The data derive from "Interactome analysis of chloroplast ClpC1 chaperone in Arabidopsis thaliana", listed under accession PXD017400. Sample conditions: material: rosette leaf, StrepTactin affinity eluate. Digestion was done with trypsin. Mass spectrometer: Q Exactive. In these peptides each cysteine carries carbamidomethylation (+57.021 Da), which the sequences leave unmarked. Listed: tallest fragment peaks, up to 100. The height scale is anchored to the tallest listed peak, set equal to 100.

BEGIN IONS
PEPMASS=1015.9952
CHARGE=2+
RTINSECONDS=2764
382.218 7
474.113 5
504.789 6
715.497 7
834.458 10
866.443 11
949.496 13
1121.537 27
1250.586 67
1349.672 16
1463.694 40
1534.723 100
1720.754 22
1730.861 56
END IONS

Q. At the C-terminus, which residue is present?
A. Arginine, written R.

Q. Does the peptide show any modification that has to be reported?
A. Yes. Modification(s): deamidation on N10.

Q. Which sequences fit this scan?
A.
  WNPVANVEGN(+0.98)DVWNFLR [98%]

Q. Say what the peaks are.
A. y6 at 834.458; y7 at 949.496; y9 at 1121.537; y10 at 1250.586; y11 at 1349.672; y12 at 1463.694; y13 at 1534.723; y15 at 1730.861

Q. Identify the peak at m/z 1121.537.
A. m/z 1121.537 is assigned as y9, that is, the last 9 residues (GNDVWNFLR), charge 1+.

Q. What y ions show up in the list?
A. y6, y7, y9, y10, y11, y12, y13 and y15.